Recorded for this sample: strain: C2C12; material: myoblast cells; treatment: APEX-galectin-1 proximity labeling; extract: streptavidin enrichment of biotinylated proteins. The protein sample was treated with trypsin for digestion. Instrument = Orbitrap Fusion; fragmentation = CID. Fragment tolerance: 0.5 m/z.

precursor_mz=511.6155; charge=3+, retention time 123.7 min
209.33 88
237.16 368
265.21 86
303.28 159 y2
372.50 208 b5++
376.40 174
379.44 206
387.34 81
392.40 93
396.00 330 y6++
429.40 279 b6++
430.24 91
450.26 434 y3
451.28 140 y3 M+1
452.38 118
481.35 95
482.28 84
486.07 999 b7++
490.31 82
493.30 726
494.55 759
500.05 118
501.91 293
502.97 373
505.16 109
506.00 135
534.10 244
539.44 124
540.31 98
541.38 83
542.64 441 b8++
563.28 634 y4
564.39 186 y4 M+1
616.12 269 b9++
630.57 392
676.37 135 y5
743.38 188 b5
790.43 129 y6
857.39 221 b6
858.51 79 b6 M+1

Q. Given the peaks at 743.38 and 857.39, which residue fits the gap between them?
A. The separation is 114.01, consistent with asparagine (N) at residue mass 114.04.

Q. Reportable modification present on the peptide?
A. Yes. What should be reported: a TMT 6/10/11-plex tag on the N-terminus and oxidation on M9.

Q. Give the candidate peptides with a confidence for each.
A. (tmt)-AEEALNLLM(ox)QR (near certain)